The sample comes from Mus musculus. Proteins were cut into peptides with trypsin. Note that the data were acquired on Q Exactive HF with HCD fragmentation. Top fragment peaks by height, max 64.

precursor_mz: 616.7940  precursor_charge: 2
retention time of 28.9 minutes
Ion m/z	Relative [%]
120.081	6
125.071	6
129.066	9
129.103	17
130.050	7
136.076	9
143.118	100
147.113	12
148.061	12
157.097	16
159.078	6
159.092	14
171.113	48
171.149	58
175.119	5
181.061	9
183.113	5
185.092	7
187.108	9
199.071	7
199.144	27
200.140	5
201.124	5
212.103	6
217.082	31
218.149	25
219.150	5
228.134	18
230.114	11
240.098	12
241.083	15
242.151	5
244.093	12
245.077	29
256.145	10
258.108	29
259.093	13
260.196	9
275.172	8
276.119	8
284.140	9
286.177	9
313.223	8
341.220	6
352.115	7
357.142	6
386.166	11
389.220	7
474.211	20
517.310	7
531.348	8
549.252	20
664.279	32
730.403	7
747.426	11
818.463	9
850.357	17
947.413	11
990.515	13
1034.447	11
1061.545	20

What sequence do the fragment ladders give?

Precursor m/z = 616.7940, charge = 2+, neutral mass = 1231.573 Da.

y ions read from the C-terminal end; the starting point is water plus a proton (19.018):
y1 147.113: +128.095 = K
y2 218.149: +71.036 = A
y? 549.252: +331.103 = a gap that this step does not resolve
y? 664.279: +115.027 = possibly D
y? 850.357: +186.078 = W
y? 947.413: +97.056 = P
y? 1034.447: +87.034 = S
Going from the last y ion to the whole peptide (MH+): 198.13 = possibly V + V

Start at 1.007 (a proton) and follow the b series from the N-terminus:
b2 199.144: +198.137 = possibly V + V
b3 286.177: +87.033 = S

These steps get as far as {198.137}SPW{115.027}{331.103}AK, leaving the gaps open.

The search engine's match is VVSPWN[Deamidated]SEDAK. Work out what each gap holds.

Gap 198.137 -> VV (198.137)
Gap 115.027 -> N[Deamidated] (115.027)
Gap 331.103 -> SED (331.102)
Whole peptide: calculated 1231.572 Da, measured 1231.573.

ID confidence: 0.99
Fragment annotation: [(129.10, "y1-H2O"), (147.11, "y1"), (159.09, "imm. W"), (171.15, "a2"), (199.14, "b2"), (200.14, "y2-H2O"), (201.12, "y2-NH3"), (218.15, "y2"), (286.18, "b3"), (474.21, "y8++"), (549.25, "y5"), (664.28, "y6"), (850.36, "y7"), (947.41, "y8"), (1034.45, "y9")]